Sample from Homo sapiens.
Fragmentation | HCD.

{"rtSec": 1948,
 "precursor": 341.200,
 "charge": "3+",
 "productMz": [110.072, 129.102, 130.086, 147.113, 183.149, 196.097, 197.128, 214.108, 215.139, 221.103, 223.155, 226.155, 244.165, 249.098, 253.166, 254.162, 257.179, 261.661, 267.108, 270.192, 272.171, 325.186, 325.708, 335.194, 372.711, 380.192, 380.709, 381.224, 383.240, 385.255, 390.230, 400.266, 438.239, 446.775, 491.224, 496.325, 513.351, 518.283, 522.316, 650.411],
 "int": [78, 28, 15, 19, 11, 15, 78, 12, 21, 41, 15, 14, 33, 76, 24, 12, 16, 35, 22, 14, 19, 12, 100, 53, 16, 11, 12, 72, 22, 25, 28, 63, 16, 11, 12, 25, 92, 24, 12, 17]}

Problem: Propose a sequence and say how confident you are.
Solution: ELEHIRPK (90%)

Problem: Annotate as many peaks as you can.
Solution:
  110.07 Imm-H
  129.10 y1-H2O
  130.09 y1-NH3
  147.11 y1
  215.14 a2
  226.16 y2-H2O
  244.17 y2
  249.10 internal-EH-H2O
  254.16 internal-RP
  257.18 y4^2+
  267.11 internal-EH
  270.19 internal-IR
  325.71 y5^2+
  335.19 parent-H2O^3+
  380.19 internal-LEH
  380.71 b6-H2O^2+
  381.22 y6-H2O^2+
  383.24 y3-NH3
  390.23 y6^2+
  400.27 y3
  438.24 b7^2+
  446.78 y7^2+
  491.22 b4-H2O
  496.33 y4-NH3
  513.35 y4
  650.41 y5

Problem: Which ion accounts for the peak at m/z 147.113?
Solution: The m/z 147.113 peak is y1, meaning the last residue (K), charge 1+.

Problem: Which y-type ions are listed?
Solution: y1, y2, y3, y4, y5, y6 and y7.